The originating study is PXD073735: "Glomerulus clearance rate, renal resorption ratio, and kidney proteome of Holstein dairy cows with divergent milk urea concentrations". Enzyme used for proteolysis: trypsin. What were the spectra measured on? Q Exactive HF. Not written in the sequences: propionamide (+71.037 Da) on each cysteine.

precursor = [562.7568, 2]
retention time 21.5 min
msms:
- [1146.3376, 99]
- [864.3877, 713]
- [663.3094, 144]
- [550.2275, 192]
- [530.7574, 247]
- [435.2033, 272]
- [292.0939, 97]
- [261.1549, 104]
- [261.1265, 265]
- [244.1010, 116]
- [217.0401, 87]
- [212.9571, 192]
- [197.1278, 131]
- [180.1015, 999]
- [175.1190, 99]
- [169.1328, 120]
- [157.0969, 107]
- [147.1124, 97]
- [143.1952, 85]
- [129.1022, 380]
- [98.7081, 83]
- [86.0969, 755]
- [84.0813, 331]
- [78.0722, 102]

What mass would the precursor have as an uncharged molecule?
The value is 1123.499 Da, the product of (m/z − 1.00728) and 2.

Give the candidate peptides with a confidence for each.
LM(ox)SNLDCNK
Certainty: near certain

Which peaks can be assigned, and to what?
84.0813 imm. K-NH3
86.0969 imm. L/I
129.1022 y1-H2O
147.1124 y1
197.1278 b2-CH4SO
261.1265 b2
261.1549 y2
435.2033 y3
530.7574 prec-CH4SO++
550.2275 y4
663.3094 y5
864.3877 y7

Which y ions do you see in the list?
y1, y2, y3, y4, y5 and y7.

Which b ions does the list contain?
b2.